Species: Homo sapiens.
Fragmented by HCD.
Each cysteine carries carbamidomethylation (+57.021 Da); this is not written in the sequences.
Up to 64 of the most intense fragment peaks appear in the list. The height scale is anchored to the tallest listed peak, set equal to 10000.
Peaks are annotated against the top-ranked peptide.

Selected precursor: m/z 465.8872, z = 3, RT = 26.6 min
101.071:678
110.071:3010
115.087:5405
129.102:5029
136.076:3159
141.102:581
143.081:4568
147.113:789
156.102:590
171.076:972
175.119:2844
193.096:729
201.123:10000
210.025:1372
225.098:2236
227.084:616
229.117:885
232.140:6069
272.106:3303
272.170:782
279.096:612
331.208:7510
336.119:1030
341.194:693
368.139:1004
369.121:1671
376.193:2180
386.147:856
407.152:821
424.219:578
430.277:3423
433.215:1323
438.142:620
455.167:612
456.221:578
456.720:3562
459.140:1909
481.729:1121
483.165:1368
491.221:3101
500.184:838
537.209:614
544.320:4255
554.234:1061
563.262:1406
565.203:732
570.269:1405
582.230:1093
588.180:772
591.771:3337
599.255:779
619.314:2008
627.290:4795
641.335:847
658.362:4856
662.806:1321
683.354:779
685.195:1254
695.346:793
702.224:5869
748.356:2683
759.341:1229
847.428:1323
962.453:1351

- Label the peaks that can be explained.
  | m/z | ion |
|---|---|
| 115.087 | a2 |
| 136.076 | imm Y |
| 143.081 | b2 |
| 175.119 | y1 |
| 336.119 | GYD internal |
| 376.193 | y3 |
| 424.219 | y7²⁺ |
| 481.729 | y8²⁺ |
| 491.221 | y4 |
| 563.262 | y9²⁺ |
| 591.771 | y10²⁺ |
| 619.314 | y5 |
| 627.290 | y11²⁺ |
| 662.806 | y12²⁺ |
| 748.356 | y6 |
| 847.428 | y7 |
| 962.453 | y8 |

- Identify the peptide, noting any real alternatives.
  AAAGYDVEKN(deam)NSR
Posterior probability: 98%

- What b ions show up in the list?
  b2.

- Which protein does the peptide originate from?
  Histone H1.4 (H1-4, P10412), residues 67 to 79; number of other genes with the same peptide: 4.

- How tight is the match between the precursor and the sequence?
  The theoretical m/z is 465.8882, which gives an error of -2.0 ppm.

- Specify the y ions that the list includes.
  y1, y3, y4, y5, y6, y7, y8, y9, y10, y11 and y12.